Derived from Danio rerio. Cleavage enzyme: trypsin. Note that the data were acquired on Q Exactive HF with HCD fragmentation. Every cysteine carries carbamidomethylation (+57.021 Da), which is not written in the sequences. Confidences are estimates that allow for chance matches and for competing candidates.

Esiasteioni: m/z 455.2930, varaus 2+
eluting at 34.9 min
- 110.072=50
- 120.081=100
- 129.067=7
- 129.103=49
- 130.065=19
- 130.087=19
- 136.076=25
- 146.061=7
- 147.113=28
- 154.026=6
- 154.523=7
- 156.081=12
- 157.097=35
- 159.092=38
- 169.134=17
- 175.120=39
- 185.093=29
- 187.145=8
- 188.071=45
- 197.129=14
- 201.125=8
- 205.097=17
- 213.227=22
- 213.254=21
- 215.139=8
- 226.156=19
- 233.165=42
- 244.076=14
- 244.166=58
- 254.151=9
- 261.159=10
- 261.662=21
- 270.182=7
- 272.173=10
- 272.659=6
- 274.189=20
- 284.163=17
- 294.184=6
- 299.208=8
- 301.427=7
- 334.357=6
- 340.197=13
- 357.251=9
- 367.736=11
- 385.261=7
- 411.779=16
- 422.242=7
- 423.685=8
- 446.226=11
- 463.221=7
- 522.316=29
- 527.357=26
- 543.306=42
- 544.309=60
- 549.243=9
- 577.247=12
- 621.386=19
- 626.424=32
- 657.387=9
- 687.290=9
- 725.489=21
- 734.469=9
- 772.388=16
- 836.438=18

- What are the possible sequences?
  SPVVGILPK
Estimated confidence: 99%

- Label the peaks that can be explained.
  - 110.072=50 [none]
- 120.081=100 [none]
- 129.067=7 [none]
- 129.103=49 [y1-H2O]
- 130.065=19 [none]
- 130.087=19 [y1-NH3]
- 136.076=25 [none]
- 146.061=7 [none]
- 147.113=28 [y1]
- 154.026=6 [none]
- 154.523=7 [none]
- 156.081=12 [none]
- 157.097=35 [a2]
- 159.092=38 [none]
- 169.134=17 [none]
- 175.120=39 [none]
- 185.093=29 [b2]
- 187.145=8 [none]
- 188.071=45 [none]
- 197.129=14 [none]
- 201.125=8 [none]
- 205.097=17 [none]
- 213.227=22 [none]
- 213.254=21 [none]
- 215.139=8 [none]
- 226.156=19 [y2-H2O]
- 233.165=42 [none]
- 244.076=14 [none]
- 244.166=58 [y2]
- 254.151=9 [none]
- 261.159=10 [none]
- 261.662=21 [none]
- 270.182=7 [internal VGI]
- 272.173=10 [none]
- 272.659=6 [none]
- 274.189=20 [none]
- 284.163=17 [b3]
- 294.184=6 [none]
- 299.208=8 [none]
- 301.427=7 [none]
- 334.357=6 [none]
- 340.197=13 [none]
- 357.251=9 [y3]
- 367.736=11 [none]
- 385.261=7 [none]
- 411.779=16 [y8++]
- 422.242=7 [b5-H2O]
- 423.685=8 [none]
- 446.226=11 [none]
- 463.221=7 [none]
- 522.316=29 [none]
- 527.357=26 [y5]
- 543.306=42 [none]
- 544.309=60 [none]
- 549.243=9 [none]
- 577.247=12 [none]
- 621.386=19 [none]
- 626.424=32 [y6]
- 657.387=9 [none]
- 687.290=9 [none]
- 725.489=21 [y7]
- 734.469=9 [none]
- 772.388=16 [none]
- 836.438=18 [none]

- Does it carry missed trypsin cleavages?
  None present.